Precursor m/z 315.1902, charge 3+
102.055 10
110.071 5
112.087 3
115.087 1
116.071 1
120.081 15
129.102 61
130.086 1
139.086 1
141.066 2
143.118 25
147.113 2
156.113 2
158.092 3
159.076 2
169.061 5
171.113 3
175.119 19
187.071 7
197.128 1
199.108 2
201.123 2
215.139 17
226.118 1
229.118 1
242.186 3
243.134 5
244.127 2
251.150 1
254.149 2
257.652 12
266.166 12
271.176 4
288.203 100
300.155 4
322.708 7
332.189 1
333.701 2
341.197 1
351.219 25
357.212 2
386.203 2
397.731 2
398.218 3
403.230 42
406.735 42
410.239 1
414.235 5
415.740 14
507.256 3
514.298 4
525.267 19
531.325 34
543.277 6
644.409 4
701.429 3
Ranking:
1. LEGLKDLR, probability 99%
Precursor mass error: -1.1 ppm; Bonds covered: 7 of 7; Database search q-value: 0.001; From protein: Serine-protein kinase ATM (ATM, Q13315); Protein's organism: Homo sapiens; Precursor neutral mass: 942.549 Da; Residues the ladder does not order: none
Peaks accounted for:
102.055 10 immonium E
110.071 5 unknown
112.087 3 immonium R-NH3
115.087 1 unknown
116.071 1 unknown
120.081 15 unknown
129.102 61 unknown
130.086 1 unknown
139.086 1 unknown
141.066 2 unknown
143.118 25 internal-GL-CO
147.113 2 unknown
156.113 2 unknown
158.092 3 y1-NH3+
159.076 2 internal-EG-CO
169.061 5 internal-EG-H2O
171.113 3 internal-GL
175.119 19 y1+
187.071 7 internal-EG
197.128 1 unknown
199.108 2 unknown
201.123 2 internal-DL-CO
215.139 17 a2+
226.118 1 unknown
229.118 1 internal-DL
242.186 3 internal-LK
243.134 5 b2+
244.127 2 internal-KD
251.150 1 unknown
254.149 2 unknown
257.652 12 y4-NH3++
266.166 12 y4++
271.176 4 y2-NH3+
288.203 100 y2+
300.155 4 b3+
322.708 7 y5++
332.189 1 unknown
333.701 2 unknown
341.197 1 unknown
351.219 25 y6++
357.212 2 internal-LKD
386.203 2 y3-NH3+
397.731 2 unknown
398.218 3 unknown
403.230 42 y3+
406.735 42 y7-H2O++
410.239 1 unknown
414.235 5 internal-GLKD
415.740 14 y7++
507.256 3 unknown
514.298 4 y4-NH3+
525.267 19 unknown
531.325 34 y4+
543.277 6 unknown
644.409 4 y5+
701.429 3 y6+

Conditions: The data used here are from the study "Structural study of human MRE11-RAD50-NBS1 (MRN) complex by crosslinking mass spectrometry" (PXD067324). Sample source (organism): Homo sapiens. Sample details: material: purified recombinant MRN complex with ATM and DNA; strain: Expi293F (expression host); treatment: BS3 crosslinking with 80 bp dsDNA, ATP and ATM; extract: in-gel trypsin digest. The digest was prepared with trypsin. The data come from Orbitrap Exploris 480. The peak lists were processed by MaxQuant, which moves fragments of known charge to their 1+ m/z.